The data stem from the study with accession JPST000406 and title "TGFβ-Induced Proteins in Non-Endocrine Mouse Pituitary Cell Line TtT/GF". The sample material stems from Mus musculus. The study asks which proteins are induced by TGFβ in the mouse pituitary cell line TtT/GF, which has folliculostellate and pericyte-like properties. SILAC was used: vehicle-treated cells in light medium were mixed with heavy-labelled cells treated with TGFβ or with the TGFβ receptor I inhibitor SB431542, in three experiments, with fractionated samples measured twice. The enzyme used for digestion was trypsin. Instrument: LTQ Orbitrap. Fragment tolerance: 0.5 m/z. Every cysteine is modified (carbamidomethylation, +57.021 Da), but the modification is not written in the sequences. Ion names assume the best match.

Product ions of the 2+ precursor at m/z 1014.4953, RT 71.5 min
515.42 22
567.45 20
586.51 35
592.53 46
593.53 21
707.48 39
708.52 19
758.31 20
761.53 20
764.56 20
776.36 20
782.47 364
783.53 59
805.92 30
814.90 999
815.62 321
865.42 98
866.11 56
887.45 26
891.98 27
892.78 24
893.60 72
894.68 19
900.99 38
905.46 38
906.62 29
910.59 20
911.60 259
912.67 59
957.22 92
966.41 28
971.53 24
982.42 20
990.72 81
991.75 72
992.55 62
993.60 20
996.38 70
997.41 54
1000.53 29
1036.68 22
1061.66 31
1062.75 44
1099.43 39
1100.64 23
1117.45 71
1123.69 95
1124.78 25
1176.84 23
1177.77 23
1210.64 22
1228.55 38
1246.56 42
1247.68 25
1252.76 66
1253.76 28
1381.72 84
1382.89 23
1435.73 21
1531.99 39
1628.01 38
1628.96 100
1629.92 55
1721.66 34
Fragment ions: 515.42 (y5) | 586.51 (y6) | 758.31 (b7-H2O) | 764.56 (y8-H2O) | 776.36 (b7) | 782.47 (y8) | 783.53 (y8 M+1) | 887.45 (b8-H2O) | 893.60 (y9-H2O) | 894.68 (y9-H2O M+1) | 905.46 (b8) | 911.60 (y9) | 912.67 (y9 M+1) | 957.22 (y18²⁺) | 1000.53 (b9-H2O) | 1099.43 (b10-H2O) | 1117.45 (b10) | 1123.69 (y11) | 1124.78 (y11 M+1) | 1228.55 (b11-H2O) | 1246.56 (b11) | 1247.68 (b11 M+1) | 1252.76 (y12) | 1253.76 (y12 M+1) | 1381.72 (y13) | 1382.89 (y13 M+1) | 1721.66 (b16)
Rank 1: DTSEDVEELVEPVAAHGPK(+6) (99%)
Mass error: -1.5 ppm | Share of listed intensity explained: 39% | Measured neutral mass: 2026.976 Da